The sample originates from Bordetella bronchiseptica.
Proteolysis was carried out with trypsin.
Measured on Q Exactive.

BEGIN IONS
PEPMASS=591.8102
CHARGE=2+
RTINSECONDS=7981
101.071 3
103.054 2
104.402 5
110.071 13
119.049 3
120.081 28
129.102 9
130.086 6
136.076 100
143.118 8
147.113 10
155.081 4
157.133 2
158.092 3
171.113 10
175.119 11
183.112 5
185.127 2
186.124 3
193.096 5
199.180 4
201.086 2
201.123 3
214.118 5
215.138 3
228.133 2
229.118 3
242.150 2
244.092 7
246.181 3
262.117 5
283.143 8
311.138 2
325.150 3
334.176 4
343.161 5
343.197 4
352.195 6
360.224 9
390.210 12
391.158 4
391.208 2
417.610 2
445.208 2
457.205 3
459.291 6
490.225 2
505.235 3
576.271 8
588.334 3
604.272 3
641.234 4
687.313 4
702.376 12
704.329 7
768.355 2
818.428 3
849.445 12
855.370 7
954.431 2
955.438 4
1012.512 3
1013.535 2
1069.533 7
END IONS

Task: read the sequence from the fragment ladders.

Precursor at m/z 591.8102 and 2+, hence neutral mass 1181.606 Da.

Starting from water plus a proton (19.018), the y series reads from the C-terminus:
y1 147.113: +128.095 = K
y2 246.181: +99.068 = V
y3 360.224: +114.043 = N
y4 459.291: +99.067 = V
y5 588.334: +129.043 = E
y6 702.376: +114.042 = N
y7 849.445: +147.069 = F
y8 1012.512: +163.067 = Y
y9 1069.533: +57.021 = G
Whole peptide (MH+) minus the last y ion: 113.08 = L/I

b ladder as read from the N-terminus, with a proton (1.007) as the base:
b2 171.113: +170.106 = a mass that would fit A + V, or G + L/I
b3 334.176: +163.063 = Y

The matching peptide is LGYFNEVNVK; 1181.608 Da is its calculated mass. Note that the steps do not separate L from I.

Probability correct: 99%
Matched peaks:
* 147.113 = y1 +K
* 246.181 = y2 +V
* 360.224 = y3 +N
* 459.291 = y4 +V
* 588.334 = y5 +E
* 702.376 = y6 +N
* 849.445 = y7 +F
* 1012.512 = y8 +Y
* 1069.533 = y9 +G
* 171.113 = b2 +LG
* 334.176 = b3 +Y
* 129.102 = y1-18
* 130.086 = y1-17
* 343.197 = y3-17
* 143.118 = a2
* 186.124 = int(VN-28)
* 201.123 = int(EV-28)
* 214.118 = int(VN)
* 229.118 = int(EV)
* 244.092 = int(NE)
* 262.117 = int(FN)
* 283.143 = int(YF-28)
* 311.138 = int(YF)
* 325.150 = int(NEV-18)
* 343.161 = int(NEV)
* 391.158 = int(FNE)
* 457.205 = int(NEVN)
* 120.081 = F immonium
* 136.076 = Y immonium
Probable co-eluting peptide: TLHLDC[+57.0215]DVLQADGGTR (3+, m/z 590.95): y1 175.119, b2 215.138, b3 352.195, y4 390.210, y5 505.235, y6 576.271, y7 704.329, b7 855.370, b8 954.431